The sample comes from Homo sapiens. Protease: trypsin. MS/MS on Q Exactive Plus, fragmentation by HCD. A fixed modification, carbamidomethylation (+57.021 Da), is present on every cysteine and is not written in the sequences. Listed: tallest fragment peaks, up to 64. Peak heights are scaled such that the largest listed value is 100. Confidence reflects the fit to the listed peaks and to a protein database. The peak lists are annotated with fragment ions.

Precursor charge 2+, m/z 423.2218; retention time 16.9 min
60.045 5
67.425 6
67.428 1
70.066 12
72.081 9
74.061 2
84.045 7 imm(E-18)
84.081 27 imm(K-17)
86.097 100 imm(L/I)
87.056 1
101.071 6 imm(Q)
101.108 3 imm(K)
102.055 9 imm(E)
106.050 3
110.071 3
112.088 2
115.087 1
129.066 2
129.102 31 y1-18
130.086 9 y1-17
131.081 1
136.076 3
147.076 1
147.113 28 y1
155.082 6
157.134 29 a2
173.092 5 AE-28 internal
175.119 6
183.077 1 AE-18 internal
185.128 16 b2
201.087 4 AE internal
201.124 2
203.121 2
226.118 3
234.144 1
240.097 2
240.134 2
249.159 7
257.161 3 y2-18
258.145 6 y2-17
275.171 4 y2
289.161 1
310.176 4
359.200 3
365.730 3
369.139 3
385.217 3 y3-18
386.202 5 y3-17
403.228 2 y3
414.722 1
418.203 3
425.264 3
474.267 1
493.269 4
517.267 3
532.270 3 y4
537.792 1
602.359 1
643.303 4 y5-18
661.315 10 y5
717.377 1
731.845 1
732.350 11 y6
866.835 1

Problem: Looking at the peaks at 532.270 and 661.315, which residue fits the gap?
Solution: The observed gap, 129.045, agrees with the residue mass of glutamate (E), 129.043.

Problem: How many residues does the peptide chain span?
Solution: Residue count: 7.

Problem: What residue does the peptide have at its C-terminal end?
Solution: K, lysine.

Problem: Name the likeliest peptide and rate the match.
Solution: LAEEQQK
Reliability: confident, 99%
Close rivals: none in contention

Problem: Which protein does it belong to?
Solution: Nucleolar transcription factor 1 (UBTF, P17480), residues 618 to 624.

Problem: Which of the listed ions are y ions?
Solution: y1, y2, y3, y4, y5 and y6.

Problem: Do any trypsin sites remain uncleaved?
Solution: The peptide contains none.

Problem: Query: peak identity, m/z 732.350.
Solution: m/z 732.350: y6, the last 6 residues (AEEQQK), charge 1+.